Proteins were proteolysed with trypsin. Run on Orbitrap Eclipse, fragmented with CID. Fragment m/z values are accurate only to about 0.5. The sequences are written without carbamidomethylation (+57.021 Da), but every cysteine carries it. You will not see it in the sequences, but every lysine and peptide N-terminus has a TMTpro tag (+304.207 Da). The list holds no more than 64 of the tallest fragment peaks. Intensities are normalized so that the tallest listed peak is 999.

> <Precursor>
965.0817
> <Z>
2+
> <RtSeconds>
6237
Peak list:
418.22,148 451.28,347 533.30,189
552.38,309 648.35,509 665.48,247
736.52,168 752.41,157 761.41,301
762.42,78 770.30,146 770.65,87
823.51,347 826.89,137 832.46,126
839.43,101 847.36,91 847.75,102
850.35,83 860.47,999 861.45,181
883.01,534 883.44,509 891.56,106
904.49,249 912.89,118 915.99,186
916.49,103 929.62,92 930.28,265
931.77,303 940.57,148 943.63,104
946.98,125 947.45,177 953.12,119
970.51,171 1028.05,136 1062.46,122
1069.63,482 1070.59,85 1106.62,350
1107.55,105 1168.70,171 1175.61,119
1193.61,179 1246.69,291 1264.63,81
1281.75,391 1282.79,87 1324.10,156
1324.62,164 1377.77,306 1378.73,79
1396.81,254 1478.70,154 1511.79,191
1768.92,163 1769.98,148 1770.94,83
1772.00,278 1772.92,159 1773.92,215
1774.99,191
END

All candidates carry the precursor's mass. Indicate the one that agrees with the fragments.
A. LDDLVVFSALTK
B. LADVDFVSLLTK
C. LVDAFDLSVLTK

Answer: A
Compare the matched b and y ions: 21 for A, 8 for B and 9 for C.

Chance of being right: 99%
Labelled peaks: b5 = 860.47; b3 = 648.35; y7 = 1069.63; y9 = 1281.75; b7 = 1106.62; y1 = 451.28; y5 = 823.51; y2 = 552.38; b10 = 1377.77; b4 = 761.41; b9-18 = 1246.69; y10 = 1396.81; y3 = 665.48; y11 = 1511.79; b2 = 533.30; b5 iso1 = 861.45; b8 = 1193.61; y6 = 970.51; y8 = 1168.70; y4 = 736.52; b11 = 1478.70; b1 = 418.22; a5 = 832.46; b8-18 = 1175.61; b7 iso1 = 1107.55; y9 iso1 = 1282.79; y7 iso1 = 1070.59; b9 = 1264.63; b4 iso1 = 762.42